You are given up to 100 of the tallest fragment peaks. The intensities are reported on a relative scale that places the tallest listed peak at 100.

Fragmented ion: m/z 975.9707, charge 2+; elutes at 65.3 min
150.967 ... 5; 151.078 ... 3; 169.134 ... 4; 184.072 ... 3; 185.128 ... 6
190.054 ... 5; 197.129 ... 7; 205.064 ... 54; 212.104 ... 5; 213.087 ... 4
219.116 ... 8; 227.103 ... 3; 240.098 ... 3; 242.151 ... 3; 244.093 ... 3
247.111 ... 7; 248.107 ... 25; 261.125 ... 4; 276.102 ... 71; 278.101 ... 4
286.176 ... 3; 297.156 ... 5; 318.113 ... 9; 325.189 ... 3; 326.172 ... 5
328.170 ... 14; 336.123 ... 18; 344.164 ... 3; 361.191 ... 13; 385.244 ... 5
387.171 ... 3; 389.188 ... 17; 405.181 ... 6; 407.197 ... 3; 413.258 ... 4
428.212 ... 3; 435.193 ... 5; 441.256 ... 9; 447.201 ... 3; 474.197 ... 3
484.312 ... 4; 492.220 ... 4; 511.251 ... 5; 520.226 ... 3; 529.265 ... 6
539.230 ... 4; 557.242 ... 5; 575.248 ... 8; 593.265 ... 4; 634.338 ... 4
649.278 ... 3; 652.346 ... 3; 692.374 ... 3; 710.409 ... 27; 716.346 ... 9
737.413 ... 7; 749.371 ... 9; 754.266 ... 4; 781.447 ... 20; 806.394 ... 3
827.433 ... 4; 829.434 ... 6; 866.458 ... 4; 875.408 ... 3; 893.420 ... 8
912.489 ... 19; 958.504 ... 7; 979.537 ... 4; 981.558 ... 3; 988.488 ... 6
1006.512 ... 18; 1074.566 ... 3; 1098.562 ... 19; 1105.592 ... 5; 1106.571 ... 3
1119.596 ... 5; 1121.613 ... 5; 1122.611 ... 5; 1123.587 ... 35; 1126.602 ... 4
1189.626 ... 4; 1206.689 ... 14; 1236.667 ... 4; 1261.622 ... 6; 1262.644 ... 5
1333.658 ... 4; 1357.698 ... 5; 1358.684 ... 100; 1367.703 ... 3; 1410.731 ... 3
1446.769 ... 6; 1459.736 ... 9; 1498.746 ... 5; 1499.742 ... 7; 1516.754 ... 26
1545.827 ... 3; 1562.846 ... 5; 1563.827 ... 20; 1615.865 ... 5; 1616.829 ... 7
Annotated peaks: 185.128: y1 +R[Label:13C(6)15N(4)]; 286.176: y2 +T; 385.244: y3 +V; 484.312: y4 +V; 710.409: y6 +PE; 781.447: y7 +A; 912.489: y8 +M; 1098.562: y9 +W; 1261.622: y10 +Y; 1358.684: y11 +P; 1459.736: y12 +T; 1516.754: y13 +G; 336.123: b3 +STM[Oxidation]; 435.193: b4 +V; 492.220: b5 +G; 593.265: b6 +T; 1498.746: y13-H2O; 1499.742: y13-NH3; 318.113: b3-H2O; 428.212: b5-CH4SO; 474.197: b5-H2O; 529.265: b6-CH4SO; 575.248: b6-H2O; 407.197: a4; 326.172: int(PEV); 405.181: int(TM[Oxidation]VG); 447.201: int(PYW); 649.278: int(PYWMA)
Candidates:
- STM[Oxidation]VGTPYWMAPEVVTR[Label:13C(6)15N(4)], probability 99%
PTMs: oxidation on M3 and a heavy SILAC label on R17; Formula: C80[13C]6H133N17[15N]4O26S2; Theoretical neutral mass: 1949.9255 Da; Matched intensity: 37%; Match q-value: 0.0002

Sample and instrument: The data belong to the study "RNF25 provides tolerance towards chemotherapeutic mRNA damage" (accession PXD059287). Sample species: Homo sapiens. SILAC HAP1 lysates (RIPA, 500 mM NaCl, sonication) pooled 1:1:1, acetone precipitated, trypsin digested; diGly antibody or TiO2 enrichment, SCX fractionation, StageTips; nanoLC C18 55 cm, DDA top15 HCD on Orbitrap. Conditions of this sample: strain: HAP1; material: cells; dose: 5 µM; time: 4 hours; extract: diGly (ubiquitin remnant) peptide enrichment. The peptides come from proteins digested with trypsin. Peptides were fragmented with HCD and the spectra were recorded on Q Exactive Plus.